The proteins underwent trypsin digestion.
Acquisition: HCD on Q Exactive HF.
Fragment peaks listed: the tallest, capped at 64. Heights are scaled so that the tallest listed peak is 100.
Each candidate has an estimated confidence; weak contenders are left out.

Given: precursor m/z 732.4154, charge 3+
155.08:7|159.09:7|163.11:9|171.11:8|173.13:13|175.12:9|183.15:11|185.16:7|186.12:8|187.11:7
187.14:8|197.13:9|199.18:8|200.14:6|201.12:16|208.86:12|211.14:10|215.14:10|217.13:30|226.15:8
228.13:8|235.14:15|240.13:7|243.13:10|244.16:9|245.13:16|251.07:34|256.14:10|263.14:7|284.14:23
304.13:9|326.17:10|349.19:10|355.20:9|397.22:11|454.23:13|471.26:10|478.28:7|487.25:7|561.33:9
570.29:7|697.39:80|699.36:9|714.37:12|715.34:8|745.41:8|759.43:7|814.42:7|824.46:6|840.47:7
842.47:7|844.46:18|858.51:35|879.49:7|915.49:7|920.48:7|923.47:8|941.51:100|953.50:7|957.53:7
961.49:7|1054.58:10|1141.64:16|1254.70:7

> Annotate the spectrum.
y2 (244.16) | y4 (487.25) | y6 (697.39) | y6++ (349.19) | y7 (844.46) | y8 (941.51) | y8++ (471.26) | y9 (1054.58) | b2 (263.14) | b5 (561.33) | b7 (745.41) | b8 (858.51) | b9++ (478.28) | b10 (1141.64) | b11 (1254.70) | y2-H2O (226.15) | y3-NH3 (355.20) | b2-H2O (245.13) | a2 (235.14) | int(SL-CO) (173.13) | int(LP-CO) (183.15) | int(GK) (186.12) | int(SL) (201.12) | int(LP) (211.14) | int(PW-CO) (256.14) | int(PW) (284.14) | int(PLD) (326.17) | int(LPW) (397.22) | int(PLDQ) (454.23) | int(PFPLD) (570.29) | imm(W) (159.09)

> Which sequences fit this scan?
1. VYGKLPSLPWLPFPLDQPK (high)

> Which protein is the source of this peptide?
MD-2-related lipid-recognition domain-containing protein (pdam_00014288, A0A3M6V4C5, Pocillopora damicornis), residues 82 to 100.

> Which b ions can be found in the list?
b2, b5, b7, b8, b9, b10 and b11.

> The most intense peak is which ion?
The signal at m/z 941.51 is annotated y8: the last 8 residues (PFPLDQPK), charge 1+.